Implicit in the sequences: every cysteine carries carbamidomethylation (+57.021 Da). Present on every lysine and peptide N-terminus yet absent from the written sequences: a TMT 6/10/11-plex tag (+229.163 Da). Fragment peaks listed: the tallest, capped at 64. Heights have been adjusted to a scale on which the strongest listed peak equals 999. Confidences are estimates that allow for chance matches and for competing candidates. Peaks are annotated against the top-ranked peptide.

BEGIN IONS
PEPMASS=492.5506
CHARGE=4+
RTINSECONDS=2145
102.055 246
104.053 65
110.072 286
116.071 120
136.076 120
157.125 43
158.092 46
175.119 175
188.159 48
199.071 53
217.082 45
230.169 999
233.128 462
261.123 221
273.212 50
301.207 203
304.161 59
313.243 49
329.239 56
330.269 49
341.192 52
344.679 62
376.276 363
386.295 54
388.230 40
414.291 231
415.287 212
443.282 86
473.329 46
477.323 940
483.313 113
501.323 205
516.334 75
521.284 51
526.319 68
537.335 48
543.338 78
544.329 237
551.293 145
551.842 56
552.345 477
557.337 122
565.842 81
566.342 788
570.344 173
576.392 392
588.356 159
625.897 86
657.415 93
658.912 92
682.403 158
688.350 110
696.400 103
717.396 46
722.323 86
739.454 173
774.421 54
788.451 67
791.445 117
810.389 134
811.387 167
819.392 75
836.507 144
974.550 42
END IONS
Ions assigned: y1 (376.276) | y2 (477.323) | y3 (576.392) | y4 (739.454) | y5 (836.507) | y7++ (625.897) | b1 (301.207) | b2 (414.291) | b3 (501.323) | b4 (588.356) | b5 (717.396) | b6 (774.421) | b7++ (566.342) | b9++ (696.400) | b3-H2O (483.313) | b4-H2O (570.344) | b7-H2O++ (557.337) | a1 (273.212) | a2 (386.295) | a3 (473.329) | internal SE-H2O (199.071) | internal SE (217.082) | internal PY-CO (233.128) | internal PY (261.123) | internal GK (415.287) | internal EGK-H2O (526.319) | internal EGK (544.329) | imm E (102.055) | imm Y (136.076) | cleaved tag (230.169)
Interpretation: ALSSEGKPYVTK [0.99]
Modifications: only the fixed ones | Molecular formula: C81[13C]12H154N17[15N]3O25 | Theoretical neutral mass: 1966.1708 Da | Error: +1.3 ppm | Matched intensity: 68% | Backbone bonds with an ion: 11 of 11 | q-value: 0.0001 | From protein: Spectrin alpha chain, non-erythrocytic 1 (SPTAN1, Q13813) | Position in protein: 2415-2426 | Order not shown by the fragments: none

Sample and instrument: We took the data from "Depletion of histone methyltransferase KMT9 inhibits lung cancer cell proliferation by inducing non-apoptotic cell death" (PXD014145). The analysed material came from Homo sapiens. The sample: strain: A549; material: cells; time: 3 days after transfection; medium: DMEM with 10% fetal calf serum; mixed conditions: siControl and siKMT9alpha knock-down, 4 replicates each. Cleavage enzyme: trypsin. Acquired on Q Exactive with HCD.